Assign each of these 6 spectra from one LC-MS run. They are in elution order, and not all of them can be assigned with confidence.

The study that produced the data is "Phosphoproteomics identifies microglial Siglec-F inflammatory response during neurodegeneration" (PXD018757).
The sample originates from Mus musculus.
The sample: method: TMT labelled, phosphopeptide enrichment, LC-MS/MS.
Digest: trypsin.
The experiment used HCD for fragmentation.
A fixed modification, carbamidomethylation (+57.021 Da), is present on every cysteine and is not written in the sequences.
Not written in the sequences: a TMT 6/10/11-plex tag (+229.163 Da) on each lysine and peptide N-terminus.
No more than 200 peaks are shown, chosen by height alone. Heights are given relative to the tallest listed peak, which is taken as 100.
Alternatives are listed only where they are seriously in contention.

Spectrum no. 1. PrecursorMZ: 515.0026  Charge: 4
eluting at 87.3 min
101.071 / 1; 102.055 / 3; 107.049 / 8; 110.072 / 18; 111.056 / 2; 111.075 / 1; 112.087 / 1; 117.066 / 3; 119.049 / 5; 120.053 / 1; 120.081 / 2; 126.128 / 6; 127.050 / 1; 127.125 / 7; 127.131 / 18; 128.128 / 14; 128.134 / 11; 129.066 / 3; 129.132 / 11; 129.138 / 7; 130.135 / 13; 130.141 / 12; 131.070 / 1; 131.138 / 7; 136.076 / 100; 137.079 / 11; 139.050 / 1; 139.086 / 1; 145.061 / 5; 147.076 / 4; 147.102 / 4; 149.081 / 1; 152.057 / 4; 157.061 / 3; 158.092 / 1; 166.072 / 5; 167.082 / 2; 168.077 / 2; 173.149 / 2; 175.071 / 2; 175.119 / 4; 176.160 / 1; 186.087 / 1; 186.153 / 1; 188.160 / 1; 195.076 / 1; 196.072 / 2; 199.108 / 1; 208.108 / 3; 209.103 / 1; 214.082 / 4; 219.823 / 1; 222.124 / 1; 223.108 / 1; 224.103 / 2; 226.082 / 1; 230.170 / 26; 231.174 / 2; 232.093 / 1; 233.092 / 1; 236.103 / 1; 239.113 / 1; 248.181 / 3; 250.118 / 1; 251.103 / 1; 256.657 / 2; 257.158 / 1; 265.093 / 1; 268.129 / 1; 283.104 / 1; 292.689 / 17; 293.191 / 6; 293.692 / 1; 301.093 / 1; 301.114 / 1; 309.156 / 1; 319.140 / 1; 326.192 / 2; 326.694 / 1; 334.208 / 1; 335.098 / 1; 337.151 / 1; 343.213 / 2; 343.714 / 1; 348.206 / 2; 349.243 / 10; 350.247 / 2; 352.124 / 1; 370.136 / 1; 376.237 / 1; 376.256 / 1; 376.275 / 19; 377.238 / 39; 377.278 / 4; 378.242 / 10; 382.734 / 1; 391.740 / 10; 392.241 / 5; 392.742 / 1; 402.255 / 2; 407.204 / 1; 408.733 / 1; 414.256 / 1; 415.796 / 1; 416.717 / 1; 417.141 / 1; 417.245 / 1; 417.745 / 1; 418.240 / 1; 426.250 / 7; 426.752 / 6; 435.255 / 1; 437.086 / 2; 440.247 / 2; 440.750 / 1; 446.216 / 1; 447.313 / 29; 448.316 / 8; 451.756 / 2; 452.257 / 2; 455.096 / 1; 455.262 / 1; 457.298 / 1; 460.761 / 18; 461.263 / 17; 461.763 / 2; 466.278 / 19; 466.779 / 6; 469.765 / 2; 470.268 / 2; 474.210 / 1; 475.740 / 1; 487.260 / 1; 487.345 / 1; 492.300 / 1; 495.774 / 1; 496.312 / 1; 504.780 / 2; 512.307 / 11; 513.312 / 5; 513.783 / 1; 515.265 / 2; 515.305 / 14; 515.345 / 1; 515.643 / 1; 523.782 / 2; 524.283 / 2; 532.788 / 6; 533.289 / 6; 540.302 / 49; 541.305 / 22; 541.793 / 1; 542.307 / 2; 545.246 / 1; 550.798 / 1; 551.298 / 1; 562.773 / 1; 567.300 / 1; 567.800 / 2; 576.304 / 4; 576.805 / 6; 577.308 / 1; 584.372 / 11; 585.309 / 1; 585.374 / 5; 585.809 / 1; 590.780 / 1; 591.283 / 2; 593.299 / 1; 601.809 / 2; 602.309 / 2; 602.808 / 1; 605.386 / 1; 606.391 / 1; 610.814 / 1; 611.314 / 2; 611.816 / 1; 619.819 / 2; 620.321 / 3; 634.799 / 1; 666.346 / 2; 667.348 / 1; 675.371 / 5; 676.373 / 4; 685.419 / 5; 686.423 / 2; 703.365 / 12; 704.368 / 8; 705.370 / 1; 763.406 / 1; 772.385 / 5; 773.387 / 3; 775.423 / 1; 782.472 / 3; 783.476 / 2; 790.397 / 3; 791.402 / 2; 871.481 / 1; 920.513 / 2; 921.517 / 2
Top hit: FYYSSGSSS[Phospho]PTHAK
Reliability: fairly confident
Could also be: none found
Peak identities: 110.072: immonium H; 111.075: immonium H 13C; 117.066: int. SG-CO; 120.081: immonium F; 126.128: reporter; 127.050: int. SG-H2O; 127.125: reporter; 127.131: reporter; 128.128: reporter; 128.134: reporter; 129.132: reporter; 129.138: reporter; 130.135: reporter; 130.141: reporter; 131.138: reporter; 136.076: immonium Y; 137.079: immonium Y 13C; 145.061: int. SG; 147.076: int. SS-CO; 157.061: int. SS-H2O; 175.071: int. SS; 199.108: int. PT; 209.103: int. HA; 214.082: int. SSG-H2O; 223.108: int. YS-CO; 230.170: whole tag; 231.174: whole tag 13C; 232.093: int. SSG; 233.092: int. YS-H2O; 239.113: int. TH; 251.103: int. YS; 292.689: y3 2+; 293.191: y3 2+ 13C; 293.692: y3 2+ 13C2; 334.208: y4-H2O 2+; 343.213: y4 2+; 343.714: y4 2+ 13C; 349.243: a1; 350.247: a1 13C; 376.275: y1; 377.238: b1; 377.278: y1 13C; 378.242: b1 13C; 382.734: y5-H2O 2+; 391.740: y5 2+; 392.241: y5 2+ 13C; 392.742: y5 2+ 13C2; 407.204: int. PTHA; 426.250: y6-H3PO4 2+; 426.752: y6-H3PO4 2+ 13C; 447.313: y2; 448.316: y2 13C; 469.765: y7-H3PO4 2+; 512.307: a2; 513.312: a2 13C; 540.302: b2; 541.305: b2 13C; 541.793: y9-H3PO4 2+; 542.307: b2 13C2; 584.372: y3; 585.309: y10-H3PO4 2+; 585.374: y3 13C; 585.809: y10-H3PO4 2+ 13C; 590.780: y9 2+; 591.283: y9 2+ 13C; 675.371: a3; 676.373: a3 13C; 685.419: y4; 686.423: y4 13C; 703.365: b3; 704.368: b3 13C; 705.370: b3 13C2; 772.385: b4-H2O; 773.387: b4-H2O 13C; 782.472: y5; 783.476: y5 13C; 790.397: b4; 791.402: b4 13C

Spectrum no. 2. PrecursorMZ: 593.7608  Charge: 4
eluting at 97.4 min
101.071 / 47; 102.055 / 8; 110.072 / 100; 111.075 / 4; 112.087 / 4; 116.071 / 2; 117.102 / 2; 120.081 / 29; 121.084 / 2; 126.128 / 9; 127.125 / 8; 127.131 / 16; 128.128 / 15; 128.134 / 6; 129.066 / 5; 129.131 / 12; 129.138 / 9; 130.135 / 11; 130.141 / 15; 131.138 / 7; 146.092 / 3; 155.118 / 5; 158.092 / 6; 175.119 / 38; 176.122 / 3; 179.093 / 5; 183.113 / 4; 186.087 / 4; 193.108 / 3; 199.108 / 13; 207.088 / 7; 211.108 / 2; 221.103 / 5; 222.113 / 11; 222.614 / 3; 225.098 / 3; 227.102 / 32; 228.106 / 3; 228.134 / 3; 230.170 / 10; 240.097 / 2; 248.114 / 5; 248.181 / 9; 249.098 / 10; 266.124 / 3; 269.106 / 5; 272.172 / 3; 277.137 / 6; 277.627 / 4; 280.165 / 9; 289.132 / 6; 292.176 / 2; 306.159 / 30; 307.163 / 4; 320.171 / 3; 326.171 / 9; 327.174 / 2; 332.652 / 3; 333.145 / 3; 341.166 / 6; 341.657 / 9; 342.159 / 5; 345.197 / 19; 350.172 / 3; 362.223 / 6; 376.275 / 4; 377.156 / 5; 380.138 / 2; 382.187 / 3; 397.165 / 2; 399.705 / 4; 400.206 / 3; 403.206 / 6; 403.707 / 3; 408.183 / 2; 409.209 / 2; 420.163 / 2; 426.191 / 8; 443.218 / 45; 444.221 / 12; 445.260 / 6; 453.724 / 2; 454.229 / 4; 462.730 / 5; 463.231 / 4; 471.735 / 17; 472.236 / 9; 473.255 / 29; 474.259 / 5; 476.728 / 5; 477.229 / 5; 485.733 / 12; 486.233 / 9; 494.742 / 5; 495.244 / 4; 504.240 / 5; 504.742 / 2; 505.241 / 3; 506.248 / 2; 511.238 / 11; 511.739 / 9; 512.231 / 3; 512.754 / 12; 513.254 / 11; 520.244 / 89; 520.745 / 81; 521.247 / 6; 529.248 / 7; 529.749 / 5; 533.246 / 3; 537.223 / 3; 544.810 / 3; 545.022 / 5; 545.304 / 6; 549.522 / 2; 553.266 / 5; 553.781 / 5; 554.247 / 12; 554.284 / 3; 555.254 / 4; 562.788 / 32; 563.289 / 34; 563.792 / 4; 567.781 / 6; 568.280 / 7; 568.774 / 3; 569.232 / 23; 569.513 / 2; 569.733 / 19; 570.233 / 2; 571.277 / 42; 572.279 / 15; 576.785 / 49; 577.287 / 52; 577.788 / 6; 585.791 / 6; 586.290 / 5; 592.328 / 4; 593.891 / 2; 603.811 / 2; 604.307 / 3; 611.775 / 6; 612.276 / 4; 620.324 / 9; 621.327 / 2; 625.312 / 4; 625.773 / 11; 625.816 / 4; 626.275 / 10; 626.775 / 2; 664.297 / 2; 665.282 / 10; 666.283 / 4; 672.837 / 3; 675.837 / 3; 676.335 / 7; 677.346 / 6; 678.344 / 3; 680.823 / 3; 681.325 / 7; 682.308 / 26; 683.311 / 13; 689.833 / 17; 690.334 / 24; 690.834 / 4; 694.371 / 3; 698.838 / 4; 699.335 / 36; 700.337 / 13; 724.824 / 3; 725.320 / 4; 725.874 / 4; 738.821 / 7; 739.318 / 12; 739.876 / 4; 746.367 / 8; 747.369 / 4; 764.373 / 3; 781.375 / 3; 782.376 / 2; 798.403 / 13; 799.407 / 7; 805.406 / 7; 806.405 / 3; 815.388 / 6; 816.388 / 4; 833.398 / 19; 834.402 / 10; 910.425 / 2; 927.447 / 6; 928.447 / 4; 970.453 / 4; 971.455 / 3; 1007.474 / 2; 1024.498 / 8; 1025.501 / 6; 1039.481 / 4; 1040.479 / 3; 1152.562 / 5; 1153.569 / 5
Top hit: DQFGS[Phospho]SHS[Phospho]LPEVQQHMR
Reliability: tentative
Could also be: DQFGSS[Phospho]HS[Phospho]LPEVQQHMR (tentative)
Too few site-determining ions to place the modification firmly.
Peak identities (first sequence): 101.071: immonium Q; 102.055: immonium E; 110.072: immonium H; 111.075: immonium H 13C; 112.087: immonium R-NH3; 120.081: immonium F; 121.084: immonium F 13C; 126.128: reporter; 127.125: reporter; 127.131: reporter; 128.128: reporter; 128.134: reporter; 129.131: reporter; 129.138: reporter; 130.135: reporter; 130.141: reporter; 131.138: reporter; 158.092: y1-NH3; 175.119: y1; 176.122: y1 13C; 199.108: int. PE-CO; 207.088: int. SH-H2O; 222.113: y3 2+; 222.614: y3 2+ 13C; 225.098: int. SH; 227.102: int. PE; 228.106: int. PE 13C; 228.134: int. VQ; 230.170: whole tag; 266.124: int. QH; 269.106: int. HM; 277.627: y4-NH3 2+; 289.132: y2-NH3; 306.159: y2; 307.163: y2 13C; 326.171: int. PEV; 327.174: int. PEV 13C; 341.657: y5-NH3 2+; 342.159: y5-NH3 2+ 13C; 345.197: b1; 350.172: y5 2+; 397.165: int. QHM; 399.705: y6 2+; 400.206: y6 2+ 13C; 426.191: y3-NH3; 443.218: y3; 444.221: y3 13C; 445.260: a2; 454.229: int. PEVQ; 473.255: b2; 474.259: b2 13C; 485.733: b7-H3PO4 2+; 486.233: b7-H3PO4 2+ 13C; 504.240: y8-NH3 2+; 504.742: y8-NH3 2+ 13C; 505.241: y8-NH3 2+ 13C2; 512.754: y8 2+; 513.254: y8 2+ 13C; 553.266: y4-H2O; 554.247: y4-NH3; 555.254: y4-NH3 13C; 569.232: b8-H3PO4 2+; 569.733: b8-H3PO4 2+ 13C; 570.233: b8-H3PO4 2+ 13C2; 571.277: y4; 572.279: y4 13C; 603.811: y10-H3PO4 2+; 604.307: y10-H3PO4 2+ 13C; 620.324: b3; 621.327: b3 13C; 625.773: b9-H3PO4 2+; 626.275: b9-H3PO4 2+ 13C; 626.775: b9-H3PO4 2+ 13C2; 682.308: y5-NH3; 683.311: y5-NH3 13C; 699.335: y5; 700.337: y5 13C; 738.821: b11-H3PO4 2+; 739.318: b11-H3PO4 2+ 13C; 746.367: b5-H3PO4; 747.369: b5-H3PO4 13C; 781.375: y6-NH3; 782.376: y6-NH3 13C; 798.403: y6; 799.407: y6 13C; 833.398: b6-H3PO4; 834.402: b6-H3PO4 13C; 910.425: y7-NH3; 927.447: y7; 928.447: y7 13C; 970.453: b7-H3PO4; 971.455: b7-H3PO4 13C; 1007.474: y8-NH3; 1024.498: y8; 1025.501: y8 13C

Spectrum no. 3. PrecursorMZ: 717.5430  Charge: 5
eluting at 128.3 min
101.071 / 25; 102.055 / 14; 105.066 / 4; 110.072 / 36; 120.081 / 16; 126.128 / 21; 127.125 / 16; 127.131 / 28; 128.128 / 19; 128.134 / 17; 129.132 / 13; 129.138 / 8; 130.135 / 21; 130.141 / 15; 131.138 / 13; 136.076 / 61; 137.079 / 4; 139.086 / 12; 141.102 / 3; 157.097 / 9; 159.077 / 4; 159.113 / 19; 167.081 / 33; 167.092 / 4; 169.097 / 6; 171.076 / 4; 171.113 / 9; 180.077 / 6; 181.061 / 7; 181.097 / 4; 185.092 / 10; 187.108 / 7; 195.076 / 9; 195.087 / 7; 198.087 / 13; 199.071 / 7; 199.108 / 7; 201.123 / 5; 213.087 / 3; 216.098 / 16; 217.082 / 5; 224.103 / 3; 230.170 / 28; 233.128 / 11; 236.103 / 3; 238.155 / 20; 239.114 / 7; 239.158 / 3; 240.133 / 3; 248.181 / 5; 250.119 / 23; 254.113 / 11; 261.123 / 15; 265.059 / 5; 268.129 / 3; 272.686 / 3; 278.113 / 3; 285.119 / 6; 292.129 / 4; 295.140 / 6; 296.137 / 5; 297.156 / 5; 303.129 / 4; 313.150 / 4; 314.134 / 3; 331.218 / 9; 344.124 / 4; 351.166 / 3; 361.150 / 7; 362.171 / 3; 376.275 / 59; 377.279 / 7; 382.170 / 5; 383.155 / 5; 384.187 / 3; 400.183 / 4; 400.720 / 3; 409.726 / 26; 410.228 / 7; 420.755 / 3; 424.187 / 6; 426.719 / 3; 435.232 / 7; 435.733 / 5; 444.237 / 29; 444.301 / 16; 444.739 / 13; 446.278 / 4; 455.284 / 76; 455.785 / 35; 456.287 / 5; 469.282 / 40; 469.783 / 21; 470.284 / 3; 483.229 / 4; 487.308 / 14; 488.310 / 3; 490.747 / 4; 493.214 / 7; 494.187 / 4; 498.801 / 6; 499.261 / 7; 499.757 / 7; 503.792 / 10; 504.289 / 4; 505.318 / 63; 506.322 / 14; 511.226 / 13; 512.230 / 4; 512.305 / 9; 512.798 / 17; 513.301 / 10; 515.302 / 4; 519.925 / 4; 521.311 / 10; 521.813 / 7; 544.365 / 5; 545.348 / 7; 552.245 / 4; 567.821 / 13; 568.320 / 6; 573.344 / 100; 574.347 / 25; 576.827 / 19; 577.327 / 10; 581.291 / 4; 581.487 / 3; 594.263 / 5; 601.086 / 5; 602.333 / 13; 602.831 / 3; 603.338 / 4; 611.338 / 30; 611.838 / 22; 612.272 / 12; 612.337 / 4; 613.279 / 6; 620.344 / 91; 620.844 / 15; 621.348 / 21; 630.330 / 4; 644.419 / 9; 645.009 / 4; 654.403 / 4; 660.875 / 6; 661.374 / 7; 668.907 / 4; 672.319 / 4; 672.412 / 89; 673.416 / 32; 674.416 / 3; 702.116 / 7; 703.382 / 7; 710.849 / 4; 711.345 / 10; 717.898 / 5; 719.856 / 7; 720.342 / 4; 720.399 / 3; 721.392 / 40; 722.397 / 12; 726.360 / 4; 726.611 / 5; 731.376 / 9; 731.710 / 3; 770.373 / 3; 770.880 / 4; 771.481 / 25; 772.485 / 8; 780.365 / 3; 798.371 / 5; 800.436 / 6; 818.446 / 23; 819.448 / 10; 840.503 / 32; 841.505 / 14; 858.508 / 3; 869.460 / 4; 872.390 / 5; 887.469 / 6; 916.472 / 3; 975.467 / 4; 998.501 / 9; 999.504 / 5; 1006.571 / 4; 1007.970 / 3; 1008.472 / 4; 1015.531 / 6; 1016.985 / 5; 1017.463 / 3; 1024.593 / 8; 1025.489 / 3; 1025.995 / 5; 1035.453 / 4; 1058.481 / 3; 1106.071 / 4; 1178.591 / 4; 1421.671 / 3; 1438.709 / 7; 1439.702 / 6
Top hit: TLEVVS[Phospho]PSQSVTGSAGHTPYYQS[Phospho]PTDEK
Reliability: fairly confident
Could also be: none found
Peak identities: 101.071: immonium Q; 102.055: immonium E; 110.072: immonium H; 126.128: reporter; 127.125: reporter; 127.131: reporter; 128.128: reporter; 128.134: reporter; 129.132: reporter; 129.138: reporter; 130.135: reporter; 130.141: reporter; 131.138: reporter; 136.076: immonium Y; 137.079: immonium Y 13C; 157.097: int. PS-CO; 159.077: int. TG; 159.113: int. SV-CO; 167.081: int. PS-H2O; 167.092: int. GH-CO; 169.097: int. SV-H2O; 171.113: int. TP-CO; 181.097: int. TP-H2O; 185.092: int. PS; 187.108: int. SV; 195.087: int. GH; 198.087: int. SQ-H2O; 199.071: int. TD-H2O; 199.108: int. TP; 201.123: int. VT; 216.098: int. SQ; 217.082: int. TD; 230.170: whole tag; 233.128: int. PY-CO; 239.114: int. HT; 261.123: int. PY; 265.059: int. S[Phospho]P; 285.119: int. SQS-H2O; 292.129: int. YQ; 295.140: int. PSQ-H2O; 296.137: int. GHT; 303.129: int. SQS; 313.150: int. PSQ; 314.134: int. PTD; 331.218: b1; 362.171: int. TPY; 376.275: y1; 377.279: y1 13C; 400.183: int. PSQS; 400.720: y5-H2O 2+; 409.726: y5 2+; 410.228: y5 2+ 13C; 424.187: int. PYY; 444.237: y6-H3PO4 2+; 444.301: b2; 444.739: y6-H3PO4 2+ 13C; 487.308: y2-H2O; 488.310: y2-H2O 13C; 505.318: y2; 506.322: y2 13C; 545.348: a3; 552.245: int. PYYQ; 573.344: b3; 574.347: b3 13C; 602.333: y3-H2O; 603.338: y3-H2O 13C; 620.344: y3; 621.348: y3 13C; 644.419: a4; 654.403: b4-H2O; 672.412: b4; 673.416: b4 13C; 674.416: b4 13C2; 703.382: y4-H2O; 719.856: y10-H3PO4 2+; 721.392: y4; 722.397: y4 13C; 770.373: y11-H3PO4 2+; 770.880: y11-H3PO4 2+ 13C; 771.481: b5; 772.485: b5 13C; 800.436: y5-H2O; 818.446: y5; 819.448: y5 13C; 840.503: b6-H3PO4; 841.505: b6-H3PO4 13C; 887.469: y6-H3PO4; 1015.531: y7-H3PO4; 1024.593: b8-H3PO4; 1025.489: y17-H3PO4 2+; 1025.995: y17-H3PO4 2+ 13C; 1178.591: y8-H3PO4; 1438.709: y10-H3PO4; 1439.702: y10-H3PO4 13C

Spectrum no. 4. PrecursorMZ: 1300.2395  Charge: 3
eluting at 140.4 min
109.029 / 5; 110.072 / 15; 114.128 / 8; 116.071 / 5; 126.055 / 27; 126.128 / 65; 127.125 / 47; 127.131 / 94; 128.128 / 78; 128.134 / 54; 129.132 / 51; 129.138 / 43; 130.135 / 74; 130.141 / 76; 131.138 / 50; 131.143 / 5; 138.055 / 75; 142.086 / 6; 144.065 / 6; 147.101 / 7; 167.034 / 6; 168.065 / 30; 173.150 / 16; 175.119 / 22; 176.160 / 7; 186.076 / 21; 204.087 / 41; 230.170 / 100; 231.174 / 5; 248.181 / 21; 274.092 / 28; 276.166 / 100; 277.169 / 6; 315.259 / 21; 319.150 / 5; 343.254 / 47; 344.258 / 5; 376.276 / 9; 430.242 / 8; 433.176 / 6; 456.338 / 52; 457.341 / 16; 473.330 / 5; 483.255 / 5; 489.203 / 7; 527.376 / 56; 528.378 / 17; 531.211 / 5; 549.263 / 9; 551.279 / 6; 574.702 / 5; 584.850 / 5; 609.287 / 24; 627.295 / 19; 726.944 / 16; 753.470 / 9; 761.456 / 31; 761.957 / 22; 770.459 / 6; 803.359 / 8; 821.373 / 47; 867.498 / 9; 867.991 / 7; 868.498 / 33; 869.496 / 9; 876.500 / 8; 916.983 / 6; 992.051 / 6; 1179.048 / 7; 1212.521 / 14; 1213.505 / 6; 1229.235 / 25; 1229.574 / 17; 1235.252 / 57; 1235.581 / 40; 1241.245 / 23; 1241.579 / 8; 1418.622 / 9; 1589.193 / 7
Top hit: LLAPEDVKQS[Phospho]PDEFCHS[Phospho]DFEDASQGSDTR
Reliability: fairly confident
Could also be: none found
Peak identities: 110.072: immonium H; 126.128: reporter; 127.125: reporter; 127.131: reporter; 128.128: reporter; 128.134: reporter; 129.132: reporter; 129.138: reporter; 130.135: reporter; 130.141: reporter; 131.138: reporter; 131.143: reporter; 175.119: y1; 230.170: whole tag; 231.174: whole tag 13C; 276.166: y2; 277.169: y2 13C; 315.259: a1; 343.254: b1; 344.258: b1 13C; 456.338: b2; 457.341: b2 13C; 527.376: b3; 528.378: b3 13C; 726.944: b9 2+; 753.470: b5; 761.456: b10-H3PO4 2+; 761.957: b10-H3PO4 2+ 13C; 803.359: y8-H2O; 821.373: y8; 867.498: b12-H3PO4 2+; 868.498: b6; 869.496: b6 13C; 1212.521: y11

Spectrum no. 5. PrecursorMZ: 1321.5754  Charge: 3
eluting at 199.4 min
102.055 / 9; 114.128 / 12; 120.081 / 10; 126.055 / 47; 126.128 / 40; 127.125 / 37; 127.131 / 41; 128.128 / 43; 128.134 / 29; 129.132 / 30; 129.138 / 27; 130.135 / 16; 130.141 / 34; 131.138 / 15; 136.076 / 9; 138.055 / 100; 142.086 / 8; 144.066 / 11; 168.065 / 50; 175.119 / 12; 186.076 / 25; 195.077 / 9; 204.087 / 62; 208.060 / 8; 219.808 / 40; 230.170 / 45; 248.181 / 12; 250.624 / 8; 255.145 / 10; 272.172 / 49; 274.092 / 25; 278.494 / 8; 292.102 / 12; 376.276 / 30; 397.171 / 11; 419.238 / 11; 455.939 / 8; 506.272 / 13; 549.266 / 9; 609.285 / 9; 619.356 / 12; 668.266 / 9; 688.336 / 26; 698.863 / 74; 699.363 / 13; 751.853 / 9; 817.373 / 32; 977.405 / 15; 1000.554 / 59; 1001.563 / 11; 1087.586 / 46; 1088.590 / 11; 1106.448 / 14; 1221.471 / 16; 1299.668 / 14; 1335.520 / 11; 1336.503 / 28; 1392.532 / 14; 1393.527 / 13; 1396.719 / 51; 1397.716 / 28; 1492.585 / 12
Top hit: AEEEECENDGVGGSLLCSYGT[Phospho]PPDSPGNLLSFPR
Reliability: doubtful
Could also be: AEEEECENDGVGGSLLCS[Phospho]YGTPPDSPGNLLSFPR (doubtful); AEEEECENDGVGGS[Phospho]LLCSYGTPPDSPGNLLSFPR (doubtful); AEEEECENDGVGGSLLCSY[Phospho]GTPPDSPGNLLSFPR (doubtful)
Too few site-determining ions to place the modification firmly.
Peak identities (first sequence): 102.055: immonium E; 120.081: immonium F; 126.128: reporter; 127.125: reporter; 127.131: reporter; 128.128: reporter; 128.134: reporter; 129.132: reporter; 129.138: reporter; 130.135: reporter; 130.141: reporter; 131.138: reporter; 136.076: immonium Y; 175.119: y1; 230.170: whole tag; 255.145: y2-NH3; 272.172: y2; 397.171: int. PPDS; 419.238: y3; 506.272: y4; 619.356: y5; 688.336: b4; 698.863: y13 2+; 699.363: y13 2+ 13C; 817.373: b5; 977.405: b6; 1000.554: y9; 1001.563: y9 13C; 1087.586: y10; 1088.590: y10 13C; 1106.448: b7; 1299.668: y12; 1335.520: b9; 1392.532: b10; 1393.527: b10 13C; 1396.719: y13; 1397.716: y13 13C

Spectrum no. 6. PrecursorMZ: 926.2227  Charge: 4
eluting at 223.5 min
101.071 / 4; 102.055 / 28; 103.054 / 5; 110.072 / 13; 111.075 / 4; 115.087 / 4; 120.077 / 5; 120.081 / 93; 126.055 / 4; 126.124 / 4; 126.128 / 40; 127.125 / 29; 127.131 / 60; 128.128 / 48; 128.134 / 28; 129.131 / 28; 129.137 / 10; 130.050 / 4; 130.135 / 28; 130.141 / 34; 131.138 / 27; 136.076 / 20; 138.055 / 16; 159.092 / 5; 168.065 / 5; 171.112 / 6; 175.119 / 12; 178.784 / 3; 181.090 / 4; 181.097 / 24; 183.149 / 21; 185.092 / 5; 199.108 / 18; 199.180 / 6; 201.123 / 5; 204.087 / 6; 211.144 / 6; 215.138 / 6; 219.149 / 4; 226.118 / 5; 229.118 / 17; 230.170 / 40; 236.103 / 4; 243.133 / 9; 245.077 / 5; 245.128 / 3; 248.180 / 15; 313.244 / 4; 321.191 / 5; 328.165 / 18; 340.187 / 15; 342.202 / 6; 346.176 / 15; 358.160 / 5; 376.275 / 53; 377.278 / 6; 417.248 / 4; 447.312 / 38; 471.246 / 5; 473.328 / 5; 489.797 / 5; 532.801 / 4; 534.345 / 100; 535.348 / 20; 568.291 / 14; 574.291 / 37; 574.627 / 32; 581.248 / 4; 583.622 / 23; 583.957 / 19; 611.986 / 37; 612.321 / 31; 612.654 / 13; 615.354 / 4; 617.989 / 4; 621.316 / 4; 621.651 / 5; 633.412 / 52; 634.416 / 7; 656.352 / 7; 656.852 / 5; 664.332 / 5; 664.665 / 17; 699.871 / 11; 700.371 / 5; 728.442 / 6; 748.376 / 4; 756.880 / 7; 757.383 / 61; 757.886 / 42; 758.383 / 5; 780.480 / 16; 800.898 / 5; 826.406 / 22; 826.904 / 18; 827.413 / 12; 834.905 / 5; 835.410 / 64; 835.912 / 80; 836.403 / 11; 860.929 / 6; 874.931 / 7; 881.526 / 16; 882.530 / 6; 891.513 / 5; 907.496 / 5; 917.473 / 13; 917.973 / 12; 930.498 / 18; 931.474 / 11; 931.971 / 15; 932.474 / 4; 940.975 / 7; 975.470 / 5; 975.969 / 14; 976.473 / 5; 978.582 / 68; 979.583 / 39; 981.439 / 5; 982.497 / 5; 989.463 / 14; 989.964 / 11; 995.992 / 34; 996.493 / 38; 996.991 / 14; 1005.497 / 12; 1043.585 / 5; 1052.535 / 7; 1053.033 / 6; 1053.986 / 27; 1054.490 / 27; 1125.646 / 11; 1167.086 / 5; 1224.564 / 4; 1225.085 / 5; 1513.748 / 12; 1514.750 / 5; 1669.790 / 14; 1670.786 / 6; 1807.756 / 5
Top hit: MKESETFSDSS[Phospho]PIEIIDEFPTFVSAK
Reliability: fairly confident
Could also be: none found
Peak identities: 102.055: immonium E; 120.081: immonium F; 126.124: reporter; 126.128: reporter; 127.125: reporter; 127.131: reporter; 128.128: reporter; 128.134: reporter; 129.131: reporter; 129.137: reporter; 130.135: reporter; 130.141: reporter; 131.138: reporter; 171.112: int. PT-CO; 181.097: int. PT-H2O; 183.149: int. PI-CO; 199.108: int. PT; 201.123: int. ID-CO; 211.144: int. PI; 215.138: int. IE-CO; 229.118: int. ID; 230.170: whole tag; 243.133: int. IE; 245.077: int. DE; 245.128: int. FP; 328.165: int. FPT-H2O; 340.187: int. PIE; 342.202: int. IID; 346.176: int. FPT; 358.160: int. IDE; 376.275: y1; 377.278: y1 13C; 447.312: y2; 471.246: int. EIID; 489.797: y7 2+; 534.345: y3; 535.348: y3 13C; 633.412: y4; 634.416: y4 13C; 656.352: b7 2+; 656.852: b7 2+ 13C; 699.871: b8 2+; 700.371: b8 2+ 13C; 748.376: b9-H2O 2+; 757.383: b9 2+; 757.886: b9 2+ 13C; 758.383: b9 2+ 13C2; 780.480: y5; 800.898: b10 2+; 835.410: b11-H3PO4 2+; 835.912: b11-H3PO4 2+ 13C; 881.526: y6; 882.530: y6 13C; 978.582: y7; 979.583: y7 13C; 989.463: b13 2+; 989.964: b13 2+ 13C; 1053.986: b14 2+; 1054.490: b14 2+ 13C; 1125.646: y8; 1513.748: b9; 1514.750: b9 13C